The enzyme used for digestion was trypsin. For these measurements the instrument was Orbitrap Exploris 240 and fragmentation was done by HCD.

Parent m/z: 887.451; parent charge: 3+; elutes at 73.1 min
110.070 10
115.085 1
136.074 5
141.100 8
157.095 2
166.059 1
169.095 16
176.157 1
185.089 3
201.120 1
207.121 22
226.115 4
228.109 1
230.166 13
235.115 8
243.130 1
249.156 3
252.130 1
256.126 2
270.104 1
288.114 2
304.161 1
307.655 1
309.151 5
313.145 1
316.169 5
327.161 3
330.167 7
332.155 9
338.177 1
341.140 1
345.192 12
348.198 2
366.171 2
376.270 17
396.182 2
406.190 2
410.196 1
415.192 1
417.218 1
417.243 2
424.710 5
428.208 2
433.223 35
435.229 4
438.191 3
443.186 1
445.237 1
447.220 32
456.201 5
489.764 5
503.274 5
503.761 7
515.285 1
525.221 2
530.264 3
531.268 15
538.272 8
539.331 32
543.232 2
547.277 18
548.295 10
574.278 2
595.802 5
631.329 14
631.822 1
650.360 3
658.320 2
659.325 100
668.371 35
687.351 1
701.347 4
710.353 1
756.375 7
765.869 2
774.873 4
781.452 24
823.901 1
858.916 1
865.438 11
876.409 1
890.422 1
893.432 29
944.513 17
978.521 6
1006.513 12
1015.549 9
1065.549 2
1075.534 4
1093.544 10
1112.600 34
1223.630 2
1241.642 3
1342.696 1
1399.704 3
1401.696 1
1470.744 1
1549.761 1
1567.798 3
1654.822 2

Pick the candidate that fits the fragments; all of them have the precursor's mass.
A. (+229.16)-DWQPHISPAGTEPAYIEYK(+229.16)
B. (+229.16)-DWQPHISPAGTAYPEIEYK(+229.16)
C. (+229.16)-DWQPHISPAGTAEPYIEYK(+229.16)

The answer is A, (+229.16)-DWQPHISPAGTEPAYIEYK(+229.16).

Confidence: 0.99
Peak annotations: 110.070 immonium H | 136.074 immonium Y | 141.100 internal PA-CO | 157.095 internal SP-CO | 169.095 internal PA | 185.089 internal SP | 201.120 internal IS | 207.121 internal PH-CO | 226.115 internal QP | 230.166 whole tag | 235.115 internal PH | 243.130 internal IE | 256.126 internal SPA | 270.104 internal GTE-H2O | 288.114 internal GTE | 313.145 internal SPAG | 327.161 internal PAGT | 332.155 internal PAY | 338.177 internal HIS | 345.192 b1+ | 348.198 internal PHI | 376.270 y1+ | 406.190 internal YIE | 435.229 internal PHIS | 445.237 internal PAYI | 447.220 b5++ | 456.201 internal PAGTE | 503.274 a2+ | 503.761 b6++ | 531.268 b2+ | 538.272 b7-H2O++ | 539.331 y2+ | 547.277 b7++ | 548.295 y7-NH3++ | 574.278 internal PAYIE | 595.802 b8++ | 650.360 y3-H2O+ | 659.325 b3+ | 668.371 y3+ | 701.347 b11-H2O++ | 710.353 b11++ | 756.375 b4+ | 765.869 b12-H2O++ | 774.873 b12++ | 781.452 y4+ | 858.916 b14++ | 865.438 a5+ | 876.409 b5-NH3+ | 893.432 b5+ | 944.513 y5+ | 978.521 a6+ | 1006.513 b6+ | 1015.549 y6+ | 1065.549 y17++ | 1075.534 b7-H2O+ | 1093.544 b7+ | 1112.600 y7+ | 1223.630 y8-H2O+ | 1241.642 y8+ | 1342.696 y9+ | 1399.704 y10+ | 1401.696 b11-H2O+ | 1470.744 y11+ | 1567.798 y12+ | 1654.822 y13+